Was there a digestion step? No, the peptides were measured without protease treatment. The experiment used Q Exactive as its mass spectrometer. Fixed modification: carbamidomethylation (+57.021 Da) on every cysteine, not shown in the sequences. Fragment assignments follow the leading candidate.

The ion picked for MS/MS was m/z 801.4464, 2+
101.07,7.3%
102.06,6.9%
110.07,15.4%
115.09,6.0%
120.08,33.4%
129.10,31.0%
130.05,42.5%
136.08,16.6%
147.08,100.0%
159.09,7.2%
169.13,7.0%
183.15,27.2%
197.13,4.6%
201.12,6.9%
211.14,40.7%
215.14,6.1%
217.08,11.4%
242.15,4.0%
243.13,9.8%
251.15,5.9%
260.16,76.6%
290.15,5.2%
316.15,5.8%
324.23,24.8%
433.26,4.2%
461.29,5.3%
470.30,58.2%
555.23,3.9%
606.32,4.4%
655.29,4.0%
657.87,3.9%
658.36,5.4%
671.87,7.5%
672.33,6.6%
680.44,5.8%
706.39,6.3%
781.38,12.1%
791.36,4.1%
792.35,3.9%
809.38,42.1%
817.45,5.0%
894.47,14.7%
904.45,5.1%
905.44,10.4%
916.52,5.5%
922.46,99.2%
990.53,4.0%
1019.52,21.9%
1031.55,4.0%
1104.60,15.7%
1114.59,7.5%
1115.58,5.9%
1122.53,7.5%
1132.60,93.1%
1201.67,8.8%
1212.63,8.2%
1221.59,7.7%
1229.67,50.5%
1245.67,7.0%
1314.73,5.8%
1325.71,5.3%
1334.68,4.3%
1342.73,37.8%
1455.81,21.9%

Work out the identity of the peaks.
147.08: y1; 260.16: y2; 470.30: y4; 680.44: y6; 217.08: b2; 316.15: b3; 809.38: b7; 922.46: b8; 1019.52: b9; 1132.60: b10; 1342.73: b12; 671.87: b12^2; 1455.81: b13; 130.05: y1-NH3; 242.15: y2-H2O; 243.13: y2-NH3; 655.29: b6-NH3; 791.36: b7-H2O; 792.35: b7-NH3; 904.45: b8-H2O; 905.44: b8-NH3; 1114.59: b10-H2O; 1115.58: b10-NH3; 1212.63: b11-NH3; 606.32: b11-H2O^2; 1325.71: b12-NH3; 781.38: a7; 894.47: a8; 1104.60: a10; 1314.73: a12; 183.15: int LP-CO; 211.14: int LP; 251.15: int LH; 324.23: int LPL; 461.29: int LHLP; 102.06: immonium E; 110.07: immonium H

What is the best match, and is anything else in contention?
- TDVENLHLPLPLLQ (near certain, 99%)

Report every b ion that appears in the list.
b2, b3, b7, b8, b9, b10, b12 and b13.

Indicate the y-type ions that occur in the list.
y1, y2, y4 and y6.

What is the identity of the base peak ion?
The signal at m/z 147.08 corresponds to y1, namely the last residue (Q), charge 1+.